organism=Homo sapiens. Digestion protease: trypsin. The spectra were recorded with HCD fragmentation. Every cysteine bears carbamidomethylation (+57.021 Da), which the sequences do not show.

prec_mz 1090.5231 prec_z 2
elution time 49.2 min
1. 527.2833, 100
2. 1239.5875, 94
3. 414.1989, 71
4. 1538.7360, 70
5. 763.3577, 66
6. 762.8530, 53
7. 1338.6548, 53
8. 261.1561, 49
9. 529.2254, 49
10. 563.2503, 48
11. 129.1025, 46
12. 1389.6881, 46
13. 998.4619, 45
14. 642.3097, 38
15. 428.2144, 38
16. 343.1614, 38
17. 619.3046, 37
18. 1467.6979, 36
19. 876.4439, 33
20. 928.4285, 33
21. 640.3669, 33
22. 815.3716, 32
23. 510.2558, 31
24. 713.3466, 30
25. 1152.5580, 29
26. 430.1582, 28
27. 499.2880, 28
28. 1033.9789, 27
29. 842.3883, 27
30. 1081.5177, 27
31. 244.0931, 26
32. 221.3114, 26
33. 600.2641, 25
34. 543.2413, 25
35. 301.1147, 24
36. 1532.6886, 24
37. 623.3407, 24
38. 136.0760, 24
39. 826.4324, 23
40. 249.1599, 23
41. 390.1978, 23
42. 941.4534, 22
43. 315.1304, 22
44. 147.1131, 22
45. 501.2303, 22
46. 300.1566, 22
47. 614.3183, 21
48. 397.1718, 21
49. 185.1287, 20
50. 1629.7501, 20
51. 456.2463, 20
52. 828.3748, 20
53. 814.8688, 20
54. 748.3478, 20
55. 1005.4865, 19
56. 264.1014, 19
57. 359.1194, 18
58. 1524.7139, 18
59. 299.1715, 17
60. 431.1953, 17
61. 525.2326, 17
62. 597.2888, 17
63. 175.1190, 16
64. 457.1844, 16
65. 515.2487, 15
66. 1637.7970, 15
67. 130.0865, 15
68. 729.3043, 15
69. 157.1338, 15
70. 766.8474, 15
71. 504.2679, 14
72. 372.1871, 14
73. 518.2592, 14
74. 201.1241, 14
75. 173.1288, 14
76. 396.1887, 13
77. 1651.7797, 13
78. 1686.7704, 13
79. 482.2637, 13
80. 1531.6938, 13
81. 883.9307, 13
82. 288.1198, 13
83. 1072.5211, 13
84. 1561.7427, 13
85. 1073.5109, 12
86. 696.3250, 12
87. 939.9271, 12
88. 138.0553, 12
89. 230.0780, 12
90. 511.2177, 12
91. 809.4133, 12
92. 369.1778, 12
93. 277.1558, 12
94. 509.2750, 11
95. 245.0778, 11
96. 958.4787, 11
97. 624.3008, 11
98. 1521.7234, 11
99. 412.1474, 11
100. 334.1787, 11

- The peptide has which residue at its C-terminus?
  Lysine (K).

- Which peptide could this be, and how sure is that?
  IAGGDEVAEVSFEKETQENK (99%)

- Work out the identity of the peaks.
  1239.59 is y10, 414.20 is b5, 1538.74 is y13, 1338.65 is y11, 261.16 is y2, 129.10 is y1-H2O, 998.46 is y18²⁺, 642.31 is b7, 619.30 is y5, 1467.70 is y12, 876.44 is y7, 713.35 is b8, 1152.56 is y9, 1033.98 is y19²⁺, 842.39 is b9, 1081.52 is precursor-H2O²⁺, 244.09 is int(EN), 543.24 is b6, 301.11 is int(AGGD), 390.20 is y3, 941.45 is b10, 147.11 is y1, 501.23 is y4-NH3, 300.16 is int(EVA), 614.32 is a7, 185.13 is b2, 748.35 is y6, 1005.49 is y8, 359.12 is int(GGDE), 299.17 is b4, 525.23 is b6-H2O, 515.25 is a6, 1637.80 is y14, 130.09 is y1-NH3, 157.13 is a2, 372.19 is y3-H2O, 518.26 is y4, 396.19 is b5-H2O, 883.93 is y15²⁺, 1561.74 is b15, 230.08 is int(GGD), 245.08 is int(DE), 624.30 is b7-H2O, 334.18 is int(VSF)

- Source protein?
  Kinesin-like protein KIF13B (KIF13B, Q9NQT8), residues 848 to 867.